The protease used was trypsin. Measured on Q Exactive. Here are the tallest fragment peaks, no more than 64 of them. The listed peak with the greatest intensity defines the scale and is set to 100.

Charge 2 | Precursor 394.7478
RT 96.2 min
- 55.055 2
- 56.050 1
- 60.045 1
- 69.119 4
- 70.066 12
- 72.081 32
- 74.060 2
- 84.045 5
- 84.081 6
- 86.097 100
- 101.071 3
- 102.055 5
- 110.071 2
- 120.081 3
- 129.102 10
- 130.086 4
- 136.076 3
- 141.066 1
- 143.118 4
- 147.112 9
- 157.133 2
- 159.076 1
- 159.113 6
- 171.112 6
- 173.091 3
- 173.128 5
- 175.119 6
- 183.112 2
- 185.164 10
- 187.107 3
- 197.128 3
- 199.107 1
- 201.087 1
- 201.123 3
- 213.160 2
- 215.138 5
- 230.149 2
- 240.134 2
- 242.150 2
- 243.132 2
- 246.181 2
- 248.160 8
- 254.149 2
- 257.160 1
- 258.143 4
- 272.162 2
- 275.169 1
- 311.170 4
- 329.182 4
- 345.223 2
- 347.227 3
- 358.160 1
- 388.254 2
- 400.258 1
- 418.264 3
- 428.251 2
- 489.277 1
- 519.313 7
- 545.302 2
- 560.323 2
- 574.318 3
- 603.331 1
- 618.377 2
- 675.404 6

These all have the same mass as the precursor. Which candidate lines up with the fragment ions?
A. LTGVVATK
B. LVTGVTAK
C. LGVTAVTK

The answer is C. Looking at matched b and y ions, we get 6 for A, 4 for B and 8 for C.

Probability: 99%
Labelled peaks: imm(V) = 72.081, imm(T) = 74.060, imm(K-NH3) = 84.081, imm(L/I) = 86.097, y1-H2O = 129.102, y1-NH3 = 130.086, a2 = 143.118, y1 = 147.112, b2 = 171.112, internal TA = 173.091, y4-NH3(2+) = 201.123, y2-H2O = 230.149, internal GVT-H2O = 240.134, y2 = 248.160, internal VTA-H2O = 254.149, internal GVT = 258.143, internal VTA = 272.162, internal GVTA = 329.182, y3 = 347.227, y4-H2O = 400.258, y4 = 418.264, y5 = 519.313, y6 = 618.377, y7 = 675.404